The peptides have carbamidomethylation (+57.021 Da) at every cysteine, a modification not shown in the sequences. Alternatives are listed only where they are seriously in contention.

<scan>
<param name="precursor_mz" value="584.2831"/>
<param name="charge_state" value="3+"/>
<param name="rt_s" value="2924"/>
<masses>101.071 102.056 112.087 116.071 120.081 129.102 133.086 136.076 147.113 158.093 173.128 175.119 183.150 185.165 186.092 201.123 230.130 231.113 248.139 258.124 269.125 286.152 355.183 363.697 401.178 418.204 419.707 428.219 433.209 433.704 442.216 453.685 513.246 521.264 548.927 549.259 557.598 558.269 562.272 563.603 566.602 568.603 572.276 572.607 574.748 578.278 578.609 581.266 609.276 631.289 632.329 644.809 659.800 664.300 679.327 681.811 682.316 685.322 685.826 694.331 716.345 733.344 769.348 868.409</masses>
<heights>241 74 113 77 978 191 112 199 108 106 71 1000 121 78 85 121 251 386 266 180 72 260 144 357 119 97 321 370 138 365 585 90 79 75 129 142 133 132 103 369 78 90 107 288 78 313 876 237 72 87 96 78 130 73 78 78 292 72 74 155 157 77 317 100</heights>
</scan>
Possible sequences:
- QFLTLLEVSTYNER and a calcium ion in place of two protons (+37.947 Da), position not fixed by the fragments (prob. 90%)
Observed mass: 1749.827 Da
Peak assignments:
| m/z | ion |
|---|---|
| 175.12 | y1 |
| 418.20 | y3 |
| 581.27 | y4 |
| 682.32 | y5 |
| 769.35 | y6 |
| 868.41 | y7 |
| 574.75 | y9^2+ |
| 631.29 | y10^2+ |
| 681.81 | y11^2+ |
| 158.09 | y1-NH3 |
| 286.15 | y2-H2O |
| 401.18 | y3-NH3 |
| 664.30 | y5-H2O |
| 258.12 | b2-H2O |
| 101.07 | a1 |
| 248.14 | a2 |
| 578.28 | precursor-H2O^3+ |
| 578.61 | precursor-NH3^3+ |
| 102.06 | E immonium |
| 112.09 | R-NH3 immonium |
| 120.08 | F immonium |
| 136.08 | Y immonium |

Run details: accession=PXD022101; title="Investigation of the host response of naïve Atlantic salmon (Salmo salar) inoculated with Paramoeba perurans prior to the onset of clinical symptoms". The sample was prepared from Salmo salar. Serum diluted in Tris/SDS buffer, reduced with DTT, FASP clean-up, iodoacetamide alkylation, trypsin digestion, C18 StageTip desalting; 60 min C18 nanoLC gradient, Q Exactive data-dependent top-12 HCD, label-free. Conditions of this sample: material: blood serum. The digestion used trypsin. Precursors were fragmented using HCD; instrument: Q Exactive.